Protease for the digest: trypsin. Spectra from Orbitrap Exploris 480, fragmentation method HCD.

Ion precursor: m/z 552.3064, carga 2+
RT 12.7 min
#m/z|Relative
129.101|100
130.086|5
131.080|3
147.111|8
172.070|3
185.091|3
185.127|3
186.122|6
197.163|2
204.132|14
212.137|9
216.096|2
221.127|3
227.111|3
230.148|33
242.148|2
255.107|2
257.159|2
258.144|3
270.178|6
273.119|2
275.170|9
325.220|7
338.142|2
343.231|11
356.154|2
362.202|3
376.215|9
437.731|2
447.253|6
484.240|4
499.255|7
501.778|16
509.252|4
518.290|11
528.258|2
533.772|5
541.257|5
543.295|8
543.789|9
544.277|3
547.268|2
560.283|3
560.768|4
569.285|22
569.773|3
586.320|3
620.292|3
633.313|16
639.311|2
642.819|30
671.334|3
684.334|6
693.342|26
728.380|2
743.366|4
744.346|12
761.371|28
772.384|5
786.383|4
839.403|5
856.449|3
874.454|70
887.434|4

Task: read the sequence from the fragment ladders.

Precursor record: m/z 552.3064 | charge 2+ | neutral mass 1102.598 Da.

y ladder (C-terminus first), start = water + proton (19.018):
y1 147.111: +128.093 = K
y2 204.132: +57.021 = G
y3 275.170: +71.038 = A
y4 376.215: +101.045 = T
y5 447.253: +71.038 = A
y6 518.290: +71.037 = A
y7 633.313: +115.023 = D
y8 761.371: +128.058 = Q
y9 874.454: +113.083 = L/I
Remaining mass between the last y ion and MH+: 229.15 = a gap that could be K + T

b series (read from the N-terminus; start 1.007, a proton):
b2 230.148: +229.141 = a gap that could be K + T
b3 343.231: +113.083 = L/I
b5 586.320: +243.089 = a gap that could be D + Q, or E + N, or G + W
b7 728.380: +142.060 = perhaps A + A

Partial sequence: (229.141 Da)LQDAATAGK. Any L could be I.

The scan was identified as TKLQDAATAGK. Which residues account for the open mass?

The gap of 229.141 is TK, calculated 229.143.
The peptide's calculated mass is 1102.598 Da.

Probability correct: 99%
Fragment ions: y(1)-H2O (129.10), y(9) (874.45), b(2) (230.15), y(8) (761.37), b(5)-NH3 (569.29), y(10)++ (501.78), y(7) (633.31), y(2) (204.13), y(8)-NH3 (744.35), b(3) (343.23), y(6) (518.29), y(4) (376.22), y(3) (275.17), p-NH3++ (543.79), b(2)-H2O (212.14), y(1) (147.11), p-H2O++ (543.30), b(3)-H2O (325.22), y(5) (447.25), y(2)-H2O (186.12), y(1)-NH3 (130.09), y(8)-H2O (743.37), y(9)-H2O (856.45), b(5) (586.32), y(3)-NH3 (258.14), y(9)++ (437.73), b(7) (728.38), int LQ (242.15), y(3)-H2O (257.16)
Looks chimeric with: GGGTTFAARPQDHSQK (3+, m/z 553.27): b(3) (172.07), b(4) (273.12), y(3) (362.20), y(4) (499.26)